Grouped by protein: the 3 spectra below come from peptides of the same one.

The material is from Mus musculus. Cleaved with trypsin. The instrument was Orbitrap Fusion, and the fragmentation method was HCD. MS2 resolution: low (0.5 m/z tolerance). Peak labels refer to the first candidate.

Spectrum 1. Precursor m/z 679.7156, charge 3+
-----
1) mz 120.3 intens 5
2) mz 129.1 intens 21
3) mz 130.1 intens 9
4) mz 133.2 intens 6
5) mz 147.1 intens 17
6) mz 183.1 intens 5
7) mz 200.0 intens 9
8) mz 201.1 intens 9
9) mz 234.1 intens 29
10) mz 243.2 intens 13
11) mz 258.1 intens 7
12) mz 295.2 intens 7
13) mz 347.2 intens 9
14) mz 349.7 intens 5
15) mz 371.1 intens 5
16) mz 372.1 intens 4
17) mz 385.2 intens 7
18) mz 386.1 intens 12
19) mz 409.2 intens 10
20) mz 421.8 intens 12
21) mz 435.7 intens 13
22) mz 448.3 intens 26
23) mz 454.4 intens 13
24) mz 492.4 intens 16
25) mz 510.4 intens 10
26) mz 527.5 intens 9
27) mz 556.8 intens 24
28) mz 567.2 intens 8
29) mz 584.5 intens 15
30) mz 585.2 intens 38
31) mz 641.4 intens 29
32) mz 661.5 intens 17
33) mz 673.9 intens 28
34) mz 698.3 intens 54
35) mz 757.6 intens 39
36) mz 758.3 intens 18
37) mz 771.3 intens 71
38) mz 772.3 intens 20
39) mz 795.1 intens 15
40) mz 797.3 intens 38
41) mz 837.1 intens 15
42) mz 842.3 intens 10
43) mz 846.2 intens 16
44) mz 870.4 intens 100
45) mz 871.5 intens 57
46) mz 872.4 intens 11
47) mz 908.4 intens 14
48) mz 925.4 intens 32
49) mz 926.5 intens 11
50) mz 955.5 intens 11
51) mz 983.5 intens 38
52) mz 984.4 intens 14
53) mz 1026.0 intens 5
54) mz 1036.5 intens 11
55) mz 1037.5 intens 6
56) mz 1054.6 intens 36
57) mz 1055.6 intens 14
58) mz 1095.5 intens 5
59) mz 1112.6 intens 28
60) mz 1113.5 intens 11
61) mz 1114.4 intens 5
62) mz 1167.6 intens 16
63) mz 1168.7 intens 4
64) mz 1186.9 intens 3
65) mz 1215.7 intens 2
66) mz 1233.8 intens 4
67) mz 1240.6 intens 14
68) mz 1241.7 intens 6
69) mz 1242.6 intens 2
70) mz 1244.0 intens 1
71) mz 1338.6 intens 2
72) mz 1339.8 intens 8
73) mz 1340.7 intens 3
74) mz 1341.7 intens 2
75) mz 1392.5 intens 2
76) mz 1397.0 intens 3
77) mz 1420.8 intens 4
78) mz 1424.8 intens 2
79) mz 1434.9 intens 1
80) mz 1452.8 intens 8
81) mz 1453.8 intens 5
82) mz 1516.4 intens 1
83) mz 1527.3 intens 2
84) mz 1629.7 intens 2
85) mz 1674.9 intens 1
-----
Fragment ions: 129.1 -> y1-H2O | 147.1 -> y1 | 201.1 -> a2 | 234.1 -> y2 | 347.2 -> y3 | 349.7 -> y6^2 | 385.2 -> b3 | 386.1 -> b7^2 | 435.7 -> b8^2 | 448.3 -> y4 | 492.4 -> b9^2 | 556.8 -> b10^2 | 567.2 -> y5-H2O | 584.5 -> y10^2 | 585.2 -> y5 | 641.4 -> y17^3 | 661.5 -> b12-H2O^2 | 673.9 -> parent-H2O^3 | 698.3 -> y6 | 771.3 -> b7 | 772.3 -> b7 M+1 | 797.3 -> y7 | 837.1 -> b15-H2O^2 | 846.2 -> b15^2 | 870.4 -> b8 | 871.5 -> b8 M+1 | 908.4 -> y8-NH3 | 925.4 -> y8 | 926.5 -> y8 M+1 | 983.5 -> b9 | 984.4 -> b9 M+1 | 1036.5 -> y9-H2O | 1054.6 -> y9 | 1055.6 -> y9 M+1 | 1095.5 -> b10-NH3 | 1112.6 -> b10 | 1113.5 -> b10 M+1 | 1167.6 -> y10 | 1168.7 -> y10 M+1 | 1240.6 -> b11 | 1241.7 -> b11 M+1 | 1339.8 -> b12 | 1340.7 -> b12 M+1 | 1424.8 -> a13 | 1452.8 -> b13 | 1453.8 -> b13 M+1
Interpretation: DLRLGSEVLEQVLHTLSK (prob. 99%)

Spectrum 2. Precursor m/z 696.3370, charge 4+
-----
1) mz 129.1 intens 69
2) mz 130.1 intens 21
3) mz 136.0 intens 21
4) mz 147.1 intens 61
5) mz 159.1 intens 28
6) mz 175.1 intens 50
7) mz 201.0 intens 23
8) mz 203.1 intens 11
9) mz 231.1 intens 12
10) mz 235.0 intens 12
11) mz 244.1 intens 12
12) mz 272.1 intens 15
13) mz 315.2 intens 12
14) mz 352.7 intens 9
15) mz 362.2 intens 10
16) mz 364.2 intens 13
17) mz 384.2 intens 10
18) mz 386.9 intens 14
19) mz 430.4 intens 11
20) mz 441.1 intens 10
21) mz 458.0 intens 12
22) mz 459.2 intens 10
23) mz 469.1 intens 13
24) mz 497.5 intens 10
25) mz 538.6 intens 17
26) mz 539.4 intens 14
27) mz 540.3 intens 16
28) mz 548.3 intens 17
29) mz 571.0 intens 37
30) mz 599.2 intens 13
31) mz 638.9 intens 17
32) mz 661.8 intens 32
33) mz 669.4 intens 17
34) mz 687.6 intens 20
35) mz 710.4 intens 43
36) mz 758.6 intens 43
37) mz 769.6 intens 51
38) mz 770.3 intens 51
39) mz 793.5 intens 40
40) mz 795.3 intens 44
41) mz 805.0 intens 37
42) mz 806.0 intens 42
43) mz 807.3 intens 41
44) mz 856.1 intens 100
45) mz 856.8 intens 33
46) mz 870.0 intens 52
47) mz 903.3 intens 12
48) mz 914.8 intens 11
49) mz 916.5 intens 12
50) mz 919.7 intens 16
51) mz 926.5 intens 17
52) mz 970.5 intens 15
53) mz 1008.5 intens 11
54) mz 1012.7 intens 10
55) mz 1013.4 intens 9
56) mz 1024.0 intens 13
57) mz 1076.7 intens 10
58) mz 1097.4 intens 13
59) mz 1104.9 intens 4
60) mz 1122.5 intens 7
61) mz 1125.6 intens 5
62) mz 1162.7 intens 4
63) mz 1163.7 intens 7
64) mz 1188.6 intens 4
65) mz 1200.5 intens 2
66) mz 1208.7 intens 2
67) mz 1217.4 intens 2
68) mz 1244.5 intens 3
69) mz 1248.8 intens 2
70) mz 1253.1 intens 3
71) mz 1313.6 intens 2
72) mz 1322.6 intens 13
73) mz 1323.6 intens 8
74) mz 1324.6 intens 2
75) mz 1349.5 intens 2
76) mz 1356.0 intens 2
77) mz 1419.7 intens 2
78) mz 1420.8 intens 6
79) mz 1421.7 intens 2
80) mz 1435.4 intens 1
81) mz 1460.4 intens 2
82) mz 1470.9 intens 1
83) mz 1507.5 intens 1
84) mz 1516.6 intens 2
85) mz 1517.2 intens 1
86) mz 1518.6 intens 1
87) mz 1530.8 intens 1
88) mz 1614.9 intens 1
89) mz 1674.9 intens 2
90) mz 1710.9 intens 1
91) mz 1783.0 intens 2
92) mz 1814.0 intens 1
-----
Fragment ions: 147.1 -> a2 | 159.1 -> imm(W) | 175.1 -> y1 or b2 | 203.1 -> b4^2 | 272.1 -> b3-H2O | 538.6 -> y15^3 | 571.0 -> y16^3 | 661.8 -> y12^2 | 710.4 -> y13^2 | 758.6 -> y14^2 | 793.5 -> y23^3 | 795.3 -> y7 | 807.3 -> y15^2 | 856.1 -> y16^2 | 870.0 -> b26^3 or y25^3 | 916.5 -> a10 | 1013.4 -> y18^2 | 1125.6 -> y21^2 | 1208.7 -> y11-NH3 | 1322.6 -> y12 | 1323.6 -> y12 M+1 | 1419.7 -> y13 | 1710.9 -> y16
Interpretation: SSDDAGPGAWKPPPPPQSSKPSFSAMR (prob. 99%)

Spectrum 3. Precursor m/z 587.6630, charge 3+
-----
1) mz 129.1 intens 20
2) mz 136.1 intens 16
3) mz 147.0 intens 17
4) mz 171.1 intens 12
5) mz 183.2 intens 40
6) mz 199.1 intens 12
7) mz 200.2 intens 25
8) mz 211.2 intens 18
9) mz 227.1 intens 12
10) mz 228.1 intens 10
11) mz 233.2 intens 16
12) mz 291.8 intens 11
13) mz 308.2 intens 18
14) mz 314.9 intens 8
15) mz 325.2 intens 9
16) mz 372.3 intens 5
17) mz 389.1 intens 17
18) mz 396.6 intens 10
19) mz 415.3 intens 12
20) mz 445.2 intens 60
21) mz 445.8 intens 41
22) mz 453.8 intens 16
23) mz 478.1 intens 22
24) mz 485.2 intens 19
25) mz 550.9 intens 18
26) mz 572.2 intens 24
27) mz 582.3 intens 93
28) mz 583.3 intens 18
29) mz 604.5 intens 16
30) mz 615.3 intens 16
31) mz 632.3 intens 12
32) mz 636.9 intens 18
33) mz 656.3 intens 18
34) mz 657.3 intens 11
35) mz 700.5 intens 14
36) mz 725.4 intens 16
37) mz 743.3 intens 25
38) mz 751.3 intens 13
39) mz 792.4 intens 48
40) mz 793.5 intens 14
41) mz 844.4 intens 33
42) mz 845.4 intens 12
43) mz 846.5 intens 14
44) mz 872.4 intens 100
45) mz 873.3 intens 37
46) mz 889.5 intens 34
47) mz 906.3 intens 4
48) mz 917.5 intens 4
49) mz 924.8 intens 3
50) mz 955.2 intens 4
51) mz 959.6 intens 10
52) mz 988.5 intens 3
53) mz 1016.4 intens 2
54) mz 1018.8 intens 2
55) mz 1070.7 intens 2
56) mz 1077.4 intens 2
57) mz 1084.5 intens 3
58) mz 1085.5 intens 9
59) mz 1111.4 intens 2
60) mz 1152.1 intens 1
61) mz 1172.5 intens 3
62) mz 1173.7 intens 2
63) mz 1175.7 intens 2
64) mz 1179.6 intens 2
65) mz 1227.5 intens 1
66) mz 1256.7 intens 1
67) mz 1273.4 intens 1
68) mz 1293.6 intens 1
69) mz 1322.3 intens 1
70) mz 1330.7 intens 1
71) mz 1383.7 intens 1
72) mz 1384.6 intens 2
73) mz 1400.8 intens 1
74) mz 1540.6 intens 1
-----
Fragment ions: 147.0 -> y1 | 233.2 -> b2 | 291.8 -> y5^2 | 372.3 -> b7^2 | 389.1 -> b3 | 445.2 -> y8^2 | 485.2 -> y4 | 582.3 -> y5 | 583.3 -> y5 M+1 | 656.3 -> b6 | 743.3 -> b7 | 792.4 -> y7 | 793.5 -> y7 M+1 | 872.4 -> b8 | 873.3 -> b8 M+1 | 889.5 -> y8 | 1179.6 -> b11
Interpretation: TMRPGLSEPPLPPLQK (prob. 99%)

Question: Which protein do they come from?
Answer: Capping protein, Arp2/3 and myosin-I linker protein 3 (Carmil3, Q3UFQ8).

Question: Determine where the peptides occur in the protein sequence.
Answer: DLRLGSEVLEQVLHTLSK (224-241), TMRPGLSEPPLPPLQK (1033-1048), SSDDAGPGAWKPPPPPQSSKPSFSAMR (1193-1219).

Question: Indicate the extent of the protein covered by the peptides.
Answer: 61 of 1375 residues, which is 4%.